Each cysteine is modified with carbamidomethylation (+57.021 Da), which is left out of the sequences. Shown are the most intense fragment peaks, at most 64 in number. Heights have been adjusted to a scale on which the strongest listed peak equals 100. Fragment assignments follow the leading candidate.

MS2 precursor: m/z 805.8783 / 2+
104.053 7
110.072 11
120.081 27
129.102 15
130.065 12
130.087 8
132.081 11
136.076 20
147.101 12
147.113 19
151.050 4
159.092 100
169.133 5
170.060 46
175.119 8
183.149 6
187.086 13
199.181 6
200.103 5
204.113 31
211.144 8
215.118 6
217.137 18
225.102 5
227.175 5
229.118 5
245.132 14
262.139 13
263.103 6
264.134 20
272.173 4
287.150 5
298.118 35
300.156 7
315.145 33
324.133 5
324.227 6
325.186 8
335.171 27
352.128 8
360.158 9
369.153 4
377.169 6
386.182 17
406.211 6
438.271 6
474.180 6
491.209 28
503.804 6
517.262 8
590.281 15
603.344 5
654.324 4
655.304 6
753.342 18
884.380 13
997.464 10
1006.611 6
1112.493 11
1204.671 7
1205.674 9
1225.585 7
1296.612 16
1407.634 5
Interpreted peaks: {"y1": 147.113, "y2": 262.139, "y3": 377.169, "y4": 491.209, "y5": 590.281, "y6": 753.342, "y7": 884.380, "y8": 997.464, "y9": 1112.493, "y10": 1225.585, "y11": 1296.612, "b2": 315.145, "b3": 386.182, "y1-H2O": 129.102, "y1-NH3": 130.087, "y4-NH3": 474.180, "y12-NH3": 1407.634, "b2-NH3": 298.118, "b3-NH3": 369.153, "a2": 287.150, "QA internal": 200.103, "LM-CO internal": 217.137, "LD internal": 229.118, "LM internal": 245.132, "ALD internal": 300.156, "DLM internal": 360.158, "immonium M": 104.053, "immonium Y": 136.076, "immonium W": 159.092}
Candidate peptides:
- WQALDLMYVNDDK | confident
Precursor mass error: -1.6 ppm

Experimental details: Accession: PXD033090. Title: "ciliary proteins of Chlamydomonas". Sample origin: Chlamydomonas reinhardtii. Recorded for this sample: strain: 21gr (CC-1690, mt+); genotype: wild type; material: cilia. Proteins were cut into peptides with trypsin. Instrument: Q Exactive HF; fragmentation: HCD.